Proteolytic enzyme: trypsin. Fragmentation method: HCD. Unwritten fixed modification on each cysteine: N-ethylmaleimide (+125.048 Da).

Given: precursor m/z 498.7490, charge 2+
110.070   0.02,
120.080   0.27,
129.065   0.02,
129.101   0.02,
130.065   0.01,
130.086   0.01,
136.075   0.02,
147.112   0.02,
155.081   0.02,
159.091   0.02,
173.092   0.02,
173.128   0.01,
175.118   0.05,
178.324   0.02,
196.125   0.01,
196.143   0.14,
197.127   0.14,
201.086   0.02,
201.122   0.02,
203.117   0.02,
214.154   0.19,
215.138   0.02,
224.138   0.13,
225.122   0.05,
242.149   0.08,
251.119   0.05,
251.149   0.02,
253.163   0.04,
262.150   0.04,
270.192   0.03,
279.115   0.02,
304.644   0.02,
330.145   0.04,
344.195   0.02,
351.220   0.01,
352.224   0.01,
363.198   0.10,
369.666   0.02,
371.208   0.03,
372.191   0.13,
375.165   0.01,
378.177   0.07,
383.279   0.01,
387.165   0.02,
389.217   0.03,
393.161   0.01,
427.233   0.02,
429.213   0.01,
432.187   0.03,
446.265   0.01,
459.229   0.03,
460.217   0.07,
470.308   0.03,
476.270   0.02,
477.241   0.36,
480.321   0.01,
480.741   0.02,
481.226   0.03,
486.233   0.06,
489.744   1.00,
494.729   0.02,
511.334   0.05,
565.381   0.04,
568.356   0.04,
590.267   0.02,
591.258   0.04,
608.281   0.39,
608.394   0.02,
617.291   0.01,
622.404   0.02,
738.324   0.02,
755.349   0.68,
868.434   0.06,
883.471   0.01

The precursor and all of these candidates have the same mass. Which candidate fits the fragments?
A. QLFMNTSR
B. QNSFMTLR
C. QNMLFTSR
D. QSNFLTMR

Answer: A, QLFMNTSR.

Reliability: secure, 99%
Fragment assignments:
120.080: immonium F
175.118: y(1)+
214.154: a(2)+
224.138: b(2)-H2O+
225.122: b(2)-NH3+
242.149: b(2)+
251.119: int FM-CO
262.150: y(2)+
279.115: int FM
304.644: y(5)++
363.198: y(3)+
369.666: y(6)-NH3++
371.208: b(3)-H2O+
372.191: b(3)-NH3+
378.177: y(6)++
389.217: b(3)+
393.161: int FMN
459.229: y(4)-H2O+
460.217: y(4)-NH3+
477.241: y(4)+
489.744: precursor-H2O++
590.267: y(5)-H2O+
591.258: y(5)-NH3+
608.281: y(5)+
738.324: y(6)-NH3+
755.349: y(6)+
868.434: y(7)+